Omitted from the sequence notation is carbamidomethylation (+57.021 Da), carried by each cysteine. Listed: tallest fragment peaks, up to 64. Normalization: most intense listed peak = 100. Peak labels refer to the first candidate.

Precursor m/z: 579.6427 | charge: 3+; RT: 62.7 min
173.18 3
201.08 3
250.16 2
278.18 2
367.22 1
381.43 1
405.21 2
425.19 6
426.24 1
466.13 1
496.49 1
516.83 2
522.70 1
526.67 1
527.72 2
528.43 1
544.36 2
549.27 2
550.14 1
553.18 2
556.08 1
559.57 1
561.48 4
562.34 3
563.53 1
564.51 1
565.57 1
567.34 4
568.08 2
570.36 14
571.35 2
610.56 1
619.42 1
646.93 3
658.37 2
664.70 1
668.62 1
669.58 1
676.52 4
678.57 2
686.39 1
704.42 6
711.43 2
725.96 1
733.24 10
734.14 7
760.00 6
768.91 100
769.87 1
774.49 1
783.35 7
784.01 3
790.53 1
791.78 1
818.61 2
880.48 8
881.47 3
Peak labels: y6 711.43, y11++ 646.93, y12++ +D 704.42, y13++ +E 768.91, y14++ +V 818.61, b2 +TV 201.08, y13-H2O++ 760.00, a2 173.18
Top candidate: TVEDNR(+10)TSLTDQVLK(+8)
P(correct): 0.99
Competing matches: none
Modified residues: a heavy SILAC label on R6 and a heavy SILAC label on K15; Elemental formula: C59[13C]12H123N15[15N]6O28; Precursor mass error: -0.5 ppm; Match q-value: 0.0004; Protein: Protein DltD (dltD, A0A0H3K6Z5); Observed mass: 1735.906 Da; Residues the ladder does not order: N5-L9, T10-K15

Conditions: Sample source (organism): Staphylococcus aureus subsp. aureus str. Newman. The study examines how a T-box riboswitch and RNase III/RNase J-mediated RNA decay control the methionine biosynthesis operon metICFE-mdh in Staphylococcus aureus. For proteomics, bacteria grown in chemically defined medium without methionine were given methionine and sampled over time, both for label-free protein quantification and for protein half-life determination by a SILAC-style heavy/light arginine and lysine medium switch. The digest was prepared with trypsin. Fragmentation = CID. Fragment tolerance: 0.5 m/z.